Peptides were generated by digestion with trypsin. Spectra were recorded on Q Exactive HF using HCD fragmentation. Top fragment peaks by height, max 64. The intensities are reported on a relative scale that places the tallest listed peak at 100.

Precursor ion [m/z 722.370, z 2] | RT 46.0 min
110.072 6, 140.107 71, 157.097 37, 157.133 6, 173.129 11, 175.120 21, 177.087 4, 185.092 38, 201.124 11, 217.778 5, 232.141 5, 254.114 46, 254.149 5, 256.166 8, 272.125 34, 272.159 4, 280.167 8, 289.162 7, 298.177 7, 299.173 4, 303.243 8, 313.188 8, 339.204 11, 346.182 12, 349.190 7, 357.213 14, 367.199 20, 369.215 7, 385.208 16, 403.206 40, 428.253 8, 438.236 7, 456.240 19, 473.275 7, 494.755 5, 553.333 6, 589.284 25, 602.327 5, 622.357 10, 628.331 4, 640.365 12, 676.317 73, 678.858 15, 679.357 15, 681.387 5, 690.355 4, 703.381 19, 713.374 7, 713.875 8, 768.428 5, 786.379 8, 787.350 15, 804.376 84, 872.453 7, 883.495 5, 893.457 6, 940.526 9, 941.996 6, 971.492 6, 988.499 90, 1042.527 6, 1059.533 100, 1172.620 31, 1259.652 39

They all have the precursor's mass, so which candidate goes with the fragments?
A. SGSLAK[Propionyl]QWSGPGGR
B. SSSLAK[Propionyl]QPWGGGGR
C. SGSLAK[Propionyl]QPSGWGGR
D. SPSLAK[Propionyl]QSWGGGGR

D, which is SPSLAK[Propionyl]QSWGGGGR.

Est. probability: 90%
Matched peaks: 175.120 y1+ | 232.141 y2+ | 289.162 y3+ | 346.182 y4+ | 403.206 y5+ | 589.284 y6+ | 676.317 y7+ | 804.376 y8+ | 988.499 y9+ | 494.755 y9++ | 1059.533 y10+ | 1172.620 y11+ | 1259.652 y12+ | 678.858 y13++ | 185.092 b2+ | 272.125 b3+ | 385.208 b4+ | 640.365 b6+ | 768.428 b7+ | 787.350 y8-NH3+ | 254.114 b3-H2O+ | 367.199 b4-H2O+ | 438.236 b5-H2O+ | 622.357 b6-H2O+ | 157.097 a2+ | 357.213 a4+ | 173.129 int SL-CO | 201.124 int SL | 254.149 int SLA-H2O | 256.166 int AK[Propionyl] | 272.159 int SLA | 280.167 int PSL-H2O | 298.177 int PSL | 313.188 int K[Propionyl]Q | 369.215 int PSLA | 553.333 int PSLAK[Propionyl] | 679.357 y13++ 13C